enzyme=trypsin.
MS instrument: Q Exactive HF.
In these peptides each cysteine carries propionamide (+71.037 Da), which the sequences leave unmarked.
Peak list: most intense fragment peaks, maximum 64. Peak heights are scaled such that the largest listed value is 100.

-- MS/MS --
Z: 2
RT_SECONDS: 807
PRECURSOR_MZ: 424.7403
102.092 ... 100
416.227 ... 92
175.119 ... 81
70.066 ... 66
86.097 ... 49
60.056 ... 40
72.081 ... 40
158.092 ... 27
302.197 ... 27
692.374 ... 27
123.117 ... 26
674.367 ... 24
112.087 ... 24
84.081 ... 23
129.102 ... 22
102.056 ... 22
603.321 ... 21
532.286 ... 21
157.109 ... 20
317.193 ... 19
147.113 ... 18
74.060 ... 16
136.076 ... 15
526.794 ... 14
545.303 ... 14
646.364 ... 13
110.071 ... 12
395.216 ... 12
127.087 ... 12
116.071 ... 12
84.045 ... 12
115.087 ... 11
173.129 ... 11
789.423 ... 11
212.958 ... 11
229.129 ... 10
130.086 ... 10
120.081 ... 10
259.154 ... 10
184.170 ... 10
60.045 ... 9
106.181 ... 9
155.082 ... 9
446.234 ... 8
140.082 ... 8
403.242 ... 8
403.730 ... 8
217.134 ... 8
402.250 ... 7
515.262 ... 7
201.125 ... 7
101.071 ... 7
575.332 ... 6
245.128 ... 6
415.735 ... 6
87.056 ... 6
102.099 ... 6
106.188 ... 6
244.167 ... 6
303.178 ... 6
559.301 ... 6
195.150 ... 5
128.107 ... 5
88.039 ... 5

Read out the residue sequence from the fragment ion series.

At charge 2+, a precursor m/z of 424.7403 gives a neutral mass of 847.466 Da.

y ladder, starting at 19.018 for water plus a proton, read from the C-terminus:
y1 175.119: +156.101 = R
y3 317.193: +142.074 = a gap consistent with A + A
y4 446.234: +129.041 = E
y5 545.303: +99.069 = V
y6 692.374: +147.071 = F
The whole peptide (MH+) lies 156.10 above the last y ion, matching R

b fragments, read from the N-terminus, starting with one proton (1.007):
b? 403.242: +402.235 = a gap, not read here
b? 532.286: +129.044 = E
b? 603.321: +71.035 = A
b? 674.367: +71.046 = A
MH+ - H2O - last b ion: 156.10 = R

RFVEAAR, calculated mass 847.466 Da, is the peptide that was matched.

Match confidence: 99%
Labelled peaks: 72.08: imm(V), 84.05: imm(E-H2O), 102.06: imm(E), 112.09: imm(R-NH3), 120.08: imm(F), 157.11: y1-H2O, 158.09: y1-NH3, 175.12: y1, 229.13: y2-NH3, 317.19: y3, 403.24: b3, 415.74: parent-H2O 2+, 416.23: parent-NH3 2+, 446.23: y4, 515.26: b4-NH3, 532.29: b4, 545.30: y5, 575.33: a5, 603.32: b5, 646.36: a6, 674.37: b6, 692.37: y6